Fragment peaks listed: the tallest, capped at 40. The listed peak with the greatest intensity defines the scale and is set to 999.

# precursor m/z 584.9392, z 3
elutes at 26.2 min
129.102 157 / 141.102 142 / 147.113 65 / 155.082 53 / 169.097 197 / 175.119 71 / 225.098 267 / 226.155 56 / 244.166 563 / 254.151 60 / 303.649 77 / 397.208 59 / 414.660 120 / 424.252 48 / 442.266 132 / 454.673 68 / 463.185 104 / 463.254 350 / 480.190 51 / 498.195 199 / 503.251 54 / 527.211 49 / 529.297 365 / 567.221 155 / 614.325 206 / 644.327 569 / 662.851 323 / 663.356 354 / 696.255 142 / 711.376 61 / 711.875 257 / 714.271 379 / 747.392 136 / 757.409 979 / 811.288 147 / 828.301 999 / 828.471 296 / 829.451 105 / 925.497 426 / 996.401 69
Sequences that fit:
1) SHGSESENPAIDSPTPK [0.99]
PTMs: none
Calculated mass: 1751.7962 Da
Precursor error: -0.3 ppm
Explained intensity: 65%
Backbone bonds with an ion: 11 of 16
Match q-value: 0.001
From protein: Catalase-peroxidase (katG, A0A9R0NXZ1)
Protein's organism: Amycolatopsis mediterranei
Observed mass: 1751.796 Da
Order not shown by the fragments: S1-H2, G3-E5, S6-E7, P14-T15
Fragment annotation:
ion	m/z
y1	147.113
y2	244.166
y4	442.266
y5	529.297
y6	644.327
y7	757.409
y9	925.497
y9^2	463.254
b2	225.098
b5	498.195
b7	714.271
b8^2	414.660
b9^2	463.185
b10	996.401
y1-18	129.102
y2-18	226.155
y4-18	424.252
b6-18	567.221
b7-18	696.255
b8-17	811.288
b9-17^2	454.673
int PA-28	141.102
int PA	169.097
int PAID	397.208

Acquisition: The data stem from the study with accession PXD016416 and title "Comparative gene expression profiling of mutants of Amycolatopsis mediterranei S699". The sample analysed here came from Amycolatopsis mediterranei S699. Conditions of this sample: material: cells. Proteolysis: trypsin. The spectra were recorded on Q Exactive.